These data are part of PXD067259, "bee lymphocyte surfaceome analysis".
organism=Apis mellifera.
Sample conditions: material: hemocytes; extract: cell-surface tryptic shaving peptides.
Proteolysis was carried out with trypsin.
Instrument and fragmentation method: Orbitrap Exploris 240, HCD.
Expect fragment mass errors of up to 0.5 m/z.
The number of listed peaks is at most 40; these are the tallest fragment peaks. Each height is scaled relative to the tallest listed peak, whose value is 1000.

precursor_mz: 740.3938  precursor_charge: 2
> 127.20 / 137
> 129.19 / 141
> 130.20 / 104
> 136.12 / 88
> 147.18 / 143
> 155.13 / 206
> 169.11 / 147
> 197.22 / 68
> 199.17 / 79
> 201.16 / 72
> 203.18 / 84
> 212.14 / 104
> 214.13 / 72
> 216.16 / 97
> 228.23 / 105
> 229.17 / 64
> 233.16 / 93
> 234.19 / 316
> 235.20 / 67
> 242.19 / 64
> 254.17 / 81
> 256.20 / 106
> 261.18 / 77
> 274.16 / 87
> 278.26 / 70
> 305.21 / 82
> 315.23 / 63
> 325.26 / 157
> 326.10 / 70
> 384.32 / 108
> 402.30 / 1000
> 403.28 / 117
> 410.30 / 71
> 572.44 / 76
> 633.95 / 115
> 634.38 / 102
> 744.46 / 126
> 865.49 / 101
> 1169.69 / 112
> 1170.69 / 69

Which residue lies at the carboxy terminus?
Lysine [K].

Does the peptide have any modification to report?
No modifications to list.

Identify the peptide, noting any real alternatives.
VGGPPTNLGDAVPASK
Estimated probability: 99%

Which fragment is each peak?
129.19 [a2 or y1-H2O] | 147.18 [y1] | 197.22 [b3-NH3] | 214.13 [b3] | 216.16 [y2-H2O] | 234.19 [y2] | 305.21 [y3] | 384.32 [y4-H2O] | 402.30 [y4] | 403.28 [y4 M+1] | 572.44 [y6] | 633.95 [y13++] | 744.46 [y8] | 1169.69 [y12] | 1170.69 [y12 M+1]

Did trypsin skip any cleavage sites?
None.

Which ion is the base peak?
That peak, m/z 402.30, is y4: the last 4 residues (PASK), charge 1+.